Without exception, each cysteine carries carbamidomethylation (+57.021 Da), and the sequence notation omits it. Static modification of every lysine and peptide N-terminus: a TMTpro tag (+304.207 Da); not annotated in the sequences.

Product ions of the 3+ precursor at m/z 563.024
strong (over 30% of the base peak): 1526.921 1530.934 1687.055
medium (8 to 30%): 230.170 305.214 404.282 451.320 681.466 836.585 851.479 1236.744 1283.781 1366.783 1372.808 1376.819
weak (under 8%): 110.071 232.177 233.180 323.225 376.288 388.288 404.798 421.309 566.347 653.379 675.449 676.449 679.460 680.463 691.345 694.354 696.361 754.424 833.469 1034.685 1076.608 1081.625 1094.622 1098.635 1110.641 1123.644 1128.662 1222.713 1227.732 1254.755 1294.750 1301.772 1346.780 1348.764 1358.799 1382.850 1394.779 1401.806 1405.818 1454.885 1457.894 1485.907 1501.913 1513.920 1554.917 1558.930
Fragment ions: 451.320 y1 +K, 566.347 y2 +D, 653.379 y3 +S, 754.424 y4 +T, 851.479 y5 +P, 1283.781 y6 +K, 404.282 b1 +V, 836.585 b2 +K, 1034.685 b4 +PT, 1236.744 b6 +SD, 833.469 y5-18, 376.288 a1, 1687.055 prec, 305.214 cleaved tag
Sequences that fit:
  VKPTSDK - 0.99
Mods: only the fixed ones | Matched intensity: 32% | Bonds covered: 6 of 6 | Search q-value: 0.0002 | Protein match: Microtubule-associated protein 6 (Map6, Q63560) | Residues: 617-623 | Measured neutral mass: 1686.050 Da | Order not fixed by the main ion series: none

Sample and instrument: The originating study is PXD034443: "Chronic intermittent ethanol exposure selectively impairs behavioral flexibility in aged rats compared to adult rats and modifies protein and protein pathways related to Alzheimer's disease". The sample was prepared from Rattus norvegicus. The sample: material: hippocampus; time: young adult (8 weeks old at start); tmt mix: ethanol gavage and water gavage rats; fraction: 14. Protein cleavage by trypsin. Acquisition was done on Q Exactive HF.